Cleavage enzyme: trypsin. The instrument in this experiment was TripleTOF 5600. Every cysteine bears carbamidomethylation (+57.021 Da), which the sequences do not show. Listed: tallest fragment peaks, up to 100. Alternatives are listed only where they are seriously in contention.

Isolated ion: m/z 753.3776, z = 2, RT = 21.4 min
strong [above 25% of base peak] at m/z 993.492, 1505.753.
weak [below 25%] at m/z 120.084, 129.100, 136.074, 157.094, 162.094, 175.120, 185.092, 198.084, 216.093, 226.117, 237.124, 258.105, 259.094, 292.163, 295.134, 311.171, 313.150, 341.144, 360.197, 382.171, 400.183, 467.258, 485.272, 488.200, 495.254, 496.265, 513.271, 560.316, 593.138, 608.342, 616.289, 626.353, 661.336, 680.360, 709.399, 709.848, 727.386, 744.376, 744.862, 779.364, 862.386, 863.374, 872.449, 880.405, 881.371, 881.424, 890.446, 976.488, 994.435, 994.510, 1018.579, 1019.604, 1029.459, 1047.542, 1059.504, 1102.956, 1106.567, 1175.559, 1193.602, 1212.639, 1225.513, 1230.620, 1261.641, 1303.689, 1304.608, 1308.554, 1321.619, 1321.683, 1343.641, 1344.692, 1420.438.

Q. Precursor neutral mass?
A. 1504.741 Da, calculated as (m/z − 1.00728) × 2.

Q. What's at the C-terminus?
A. Glutamate, symbol E.

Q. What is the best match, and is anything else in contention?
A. SPQSIITYKPDQE (very strong)

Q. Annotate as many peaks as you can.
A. 1505.753 [precursor]; 993.492 [y8]; 880.405 [y7]; 488.200 [y4]; 495.254 [b5-H2O]; 382.171 [b4-H2O]; 616.289 [y5]; 779.364 [y6]; 513.271 [b5]; 626.353 [b6]; 1193.602 [y10]; 313.150 [b3]; 292.163 [internal-YK]; 1106.567 [y9]; 485.272 [a5]; 744.376 [precursor-H2O++]; 400.183 [b4]; 258.105 [y2-H2O]; 136.074 [imm. Y]; 863.374 [y7-NH3]; 890.446 [b8]; 226.117 [internal-PQ]; 259.094 [y2-NH3]; 341.144 [internal-PDQ]; 872.449 [b8-H2O]; 727.386 [b7]; 862.386 [y7-H2O]; 1321.683 [y11]; 661.336 [y11++]; 744.862 [precursor-NH3++]; 709.848 [y12++]; 608.342 [b6-H2O]; 709.399 [b7-H2O]; 185.092 [b2]; 157.094 [a2]; 1212.639 [b11-H2O]; 1230.620 [b11]

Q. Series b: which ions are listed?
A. b2, b3, b4, b5, b6, b7, b8 and b11.

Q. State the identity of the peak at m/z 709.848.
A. For m/z 709.848, the assignment is y12++: the last 12 residues (PQSIITYKPDQE), charge 2+.